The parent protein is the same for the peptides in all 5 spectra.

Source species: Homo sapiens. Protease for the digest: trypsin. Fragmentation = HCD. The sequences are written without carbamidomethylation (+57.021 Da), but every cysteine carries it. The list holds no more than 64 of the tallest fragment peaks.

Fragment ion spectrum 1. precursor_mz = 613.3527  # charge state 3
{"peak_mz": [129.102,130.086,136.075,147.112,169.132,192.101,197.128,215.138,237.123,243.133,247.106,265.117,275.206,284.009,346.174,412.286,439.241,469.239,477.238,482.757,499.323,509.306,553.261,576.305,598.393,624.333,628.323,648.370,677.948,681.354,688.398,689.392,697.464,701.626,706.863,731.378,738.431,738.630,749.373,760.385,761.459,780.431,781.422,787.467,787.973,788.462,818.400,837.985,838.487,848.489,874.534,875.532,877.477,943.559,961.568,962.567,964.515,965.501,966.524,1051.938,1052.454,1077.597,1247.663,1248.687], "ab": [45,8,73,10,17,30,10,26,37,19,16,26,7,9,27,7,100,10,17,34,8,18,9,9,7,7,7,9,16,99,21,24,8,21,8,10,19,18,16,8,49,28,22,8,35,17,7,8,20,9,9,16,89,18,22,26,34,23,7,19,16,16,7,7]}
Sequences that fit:
#1 YTVVKGIISPVGDAYKK	0.99
Matched peaks:
* 129.10 = y1-H2O
* 130.09 = y1-NH3
* 136.08 = imm Y
* 147.11 = y1
* 169.13 = internal PV-CO
* 197.13 = internal PV
* 237.12 = a2
* 247.11 = b2-H2O
* 265.12 = b2
* 275.21 = y2
* 346.17 = b3-H2O
* 439.24 = y8 2+
* 482.76 = y9 2+
* 509.31 = y4
* 624.33 = y5
* 648.37 = b6
* 681.35 = y6
* 688.40 = y13 2+
* 761.46 = b7
* 787.47 = y15 2+
* 837.99 = y16 2+
* 874.53 = b8
* 877.48 = y8
* 943.56 = b9-H2O
* 961.57 = b9
* 962.57 = b9 iso1
* 964.52 = y9
* 1077.60 = y10

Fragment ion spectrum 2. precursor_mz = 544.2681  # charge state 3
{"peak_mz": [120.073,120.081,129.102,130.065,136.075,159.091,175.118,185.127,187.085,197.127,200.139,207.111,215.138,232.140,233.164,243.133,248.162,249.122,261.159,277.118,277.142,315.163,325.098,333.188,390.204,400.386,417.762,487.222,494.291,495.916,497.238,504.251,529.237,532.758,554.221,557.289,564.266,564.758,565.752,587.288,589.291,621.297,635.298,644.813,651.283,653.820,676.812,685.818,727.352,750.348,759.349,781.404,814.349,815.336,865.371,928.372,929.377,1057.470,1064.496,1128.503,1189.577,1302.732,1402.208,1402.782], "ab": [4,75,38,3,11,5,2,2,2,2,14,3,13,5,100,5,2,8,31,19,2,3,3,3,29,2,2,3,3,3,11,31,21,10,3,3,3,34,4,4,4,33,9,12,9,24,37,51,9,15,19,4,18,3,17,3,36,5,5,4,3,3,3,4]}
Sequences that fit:
#1 LFELAKDYM[+15.9949]NGTGR	0.99
Matched peaks:
* 120.08 = imm F
* 136.08 = imm Y
* 175.12 = y1
* 185.13 = internal LA
* 200.14 = internal AK
* 215.14 = internal EL-CO
* 232.14 = y2
* 233.16 = a2
* 243.13 = internal EL
* 249.12 = internal FE-CO
* 261.16 = b2
* 277.12 = internal FE
* 315.16 = internal AKD
* 333.19 = y3
* 390.20 = b3
* 487.22 = y5-NH3
* 497.24 = y9-CH4SO 2+
* 504.25 = y5
* 529.24 = y9 2+
* 532.76 = y10-CH4SO 2+
* 564.27 = b9 2+
* 564.76 = y10 2+
* 587.29 = y6-CH4SO
* 621.30 = b10 2+
* 651.28 = y6
* 653.82 = y12-CH4SO 2+
* 676.81 = y12-H2O 2+
* 685.82 = y12 2+
* 727.35 = y13-CH4SO 2+
* 750.35 = y13-H2O 2+
* 759.35 = y13 2+
* 814.35 = y7
* 865.37 = y8-CH4SO
* 929.38 = y8
* 1057.47 = y9
* 1128.50 = y10

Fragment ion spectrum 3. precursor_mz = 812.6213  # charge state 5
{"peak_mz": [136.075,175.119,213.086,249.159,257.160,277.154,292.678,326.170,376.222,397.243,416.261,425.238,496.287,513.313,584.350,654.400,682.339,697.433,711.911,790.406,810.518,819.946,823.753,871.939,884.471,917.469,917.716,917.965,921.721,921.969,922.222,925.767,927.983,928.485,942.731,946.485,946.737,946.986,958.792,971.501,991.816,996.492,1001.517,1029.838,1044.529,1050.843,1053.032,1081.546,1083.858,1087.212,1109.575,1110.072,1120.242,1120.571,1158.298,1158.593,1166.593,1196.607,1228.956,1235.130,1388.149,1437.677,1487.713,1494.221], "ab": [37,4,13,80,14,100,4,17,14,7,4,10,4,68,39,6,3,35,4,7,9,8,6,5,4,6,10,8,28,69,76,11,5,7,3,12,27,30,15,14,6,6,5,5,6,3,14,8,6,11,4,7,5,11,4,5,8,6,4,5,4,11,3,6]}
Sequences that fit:
#1 YLVPDLVQEYIEKHNLYSSESEDRNAGVILAPLQR	0.99
Matched peaks:
* 136.08 = imm Y
* 175.12 = y1
* 213.09 = internal PD
* 249.16 = a2
* 257.16 = y4 2+
* 277.15 = b2
* 292.68 = y5 2+
* 326.17 = internal PDL
* 376.22 = b3
* 416.26 = y3
* 425.24 = internal LVPD
* 496.29 = y4-NH3
* 513.31 = y4
* 584.35 = y5
* 654.40 = y12 2+
* 682.34 = internal PDLVQE
* 697.43 = y6
* 711.91 = y13 2+
* 810.52 = y7
* 819.95 = y15 2+
* 823.75 = y22 3+
* 884.47 = y16 2+
* 927.98 = y17 2+
* 928.49 = y17 2+ iso1
* 971.50 = y18 2+
* 1001.52 = y26 3+
* 1044.53 = y27 3+
* 1050.84 = b27 3+
* 1053.03 = y19 2+
* 1083.86 = b28 3+
* 1087.21 = y28 3+
* 1109.58 = y20 2+
* 1110.07 = y20 2+ iso1
* 1120.24 = y29 3+
* 1120.57 = y29 3+ iso1
* 1166.59 = y21 2+
* 1235.13 = y22 2+

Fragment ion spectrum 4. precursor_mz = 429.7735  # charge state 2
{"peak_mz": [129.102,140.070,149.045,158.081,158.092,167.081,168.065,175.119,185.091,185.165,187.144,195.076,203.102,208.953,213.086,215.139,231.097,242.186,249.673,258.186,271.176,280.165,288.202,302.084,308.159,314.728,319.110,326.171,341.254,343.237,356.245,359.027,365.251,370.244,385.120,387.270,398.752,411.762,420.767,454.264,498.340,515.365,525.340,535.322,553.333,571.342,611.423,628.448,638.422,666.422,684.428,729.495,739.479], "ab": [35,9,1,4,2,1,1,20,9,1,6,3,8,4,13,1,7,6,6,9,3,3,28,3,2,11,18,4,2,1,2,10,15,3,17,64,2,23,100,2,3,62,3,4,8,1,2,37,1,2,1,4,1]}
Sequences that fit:
#1 ETLKVLR	0.99
Matched peaks:
* 158.09 = y1-NH3
* 175.12 = y1
* 187.14 = internal TL-CO
* 203.10 = a2
* 213.09 = b2-H2O
* 215.14 = internal TL
* 231.10 = b2
* 242.19 = internal LK
* 249.67 = y4-NH3 2+
* 258.19 = y4 2+
* 271.18 = y2-NH3
* 288.20 = y2
* 314.73 = y5 2+
* 326.17 = b3-H2O
* 341.25 = internal LKV
* 356.25 = y6-H2O 2+
* 365.25 = y6 2+
* 370.24 = y3-NH3
* 387.27 = y3
* 420.77 = p-H2O 2+
* 454.26 = b4-H2O
* 498.34 = y4-NH3
* 515.37 = y4
* 553.33 = b5-H2O
* 571.34 = b5
* 611.42 = y5-NH3
* 628.45 = y5
* 666.42 = b6-H2O
* 684.43 = b6
* 729.50 = y6

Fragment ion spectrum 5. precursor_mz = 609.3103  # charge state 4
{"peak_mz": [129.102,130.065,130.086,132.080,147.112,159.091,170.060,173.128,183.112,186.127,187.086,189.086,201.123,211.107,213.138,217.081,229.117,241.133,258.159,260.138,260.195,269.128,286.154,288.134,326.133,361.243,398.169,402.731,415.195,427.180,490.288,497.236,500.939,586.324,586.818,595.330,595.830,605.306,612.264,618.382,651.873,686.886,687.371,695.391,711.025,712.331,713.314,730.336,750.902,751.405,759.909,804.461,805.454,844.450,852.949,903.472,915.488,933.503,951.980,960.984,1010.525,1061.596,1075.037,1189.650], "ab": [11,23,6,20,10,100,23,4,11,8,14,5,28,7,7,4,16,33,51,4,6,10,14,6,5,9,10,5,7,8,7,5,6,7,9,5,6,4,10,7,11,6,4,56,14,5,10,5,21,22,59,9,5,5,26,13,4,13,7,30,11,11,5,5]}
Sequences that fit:
#1 WVEVDTWESLQKEWKETLK	0.99
Matched peaks:
* 129.10 = y1-H2O
* 130.09 = y1-NH3
* 147.11 = y1
* 159.09 = imm W
* 173.13 = internal SL-CO
* 183.11 = internal SL-H2O
* 189.09 = internal DT-CO
* 201.12 = internal SL
* 211.11 = internal VE-H2O
* 217.08 = internal DT
* 229.12 = internal VE
* 258.16 = a2
* 260.14 = internal TW-CO
* 260.20 = y2
* 286.15 = b2
* 288.13 = internal TW
* 361.24 = y3
* 402.73 = y6 2+
* 415.20 = b3
* 490.29 = y4
* 586.32 = y9-H2O 2+
* 586.82 = y9-NH3 2+
* 595.33 = y9 2+
* 595.83 = y9 2+ iso1
* 618.38 = y5
* 651.87 = y10 2+
* 695.39 = y11 2+
* 712.33 = b6-H2O
* 730.34 = b6
* 750.90 = y12-H2O 2+
* 751.41 = y12-NH3 2+
* 759.91 = y12 2+
* 804.46 = y6
* 852.95 = y13 2+
* 903.47 = y14 2+
* 915.49 = y7-H2O
* 933.50 = y7
* 951.98 = y15-H2O 2+
* 960.98 = y15 2+
* 1010.53 = y16 2+
* 1061.60 = y8
* 1075.04 = y17 2+
* 1189.65 = y9

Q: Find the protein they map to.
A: Nicotinamide/nicotinic acid mononucleotide adenylyltransferase 1 (NMNAT1, Q9HAN9).

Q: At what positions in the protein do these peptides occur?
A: LFELAKDYMNGTGR (27-40), YTVVKGIISPVGDAYKK (41-57), WVEVDTWESLQKEWKETLK (79-97), ETLKVLR (94-100), YLVPDLVQEYIEKHNLYSSESEDRNAGVILAPLQR (238-272).

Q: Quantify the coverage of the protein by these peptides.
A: Of 279 residues, they cover 88 (32%).